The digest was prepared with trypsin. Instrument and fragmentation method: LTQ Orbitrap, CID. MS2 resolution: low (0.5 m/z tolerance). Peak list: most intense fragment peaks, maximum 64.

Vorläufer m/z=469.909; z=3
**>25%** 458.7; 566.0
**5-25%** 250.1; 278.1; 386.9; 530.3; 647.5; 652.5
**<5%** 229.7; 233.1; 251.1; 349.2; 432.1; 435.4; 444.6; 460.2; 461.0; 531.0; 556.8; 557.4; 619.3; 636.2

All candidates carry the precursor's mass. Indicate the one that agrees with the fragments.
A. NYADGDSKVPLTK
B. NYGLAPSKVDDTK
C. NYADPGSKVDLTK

NYADGDSKVPLTK, labeled A. Totals of matched b and y ions: 11 for A, 3 for B and 5 for C.

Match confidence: very high
Peak annotations: {"y4": 458.7, "y5": 557.4, "y7^2": 386.9, "y10^2": 530.3, "y11^2": 566.0, "y12^2": 647.5, "y12^3": 432.1, "b2": 278.1, "b6": 636.2, "y8-H2O^2": 435.4, "a2": 250.1}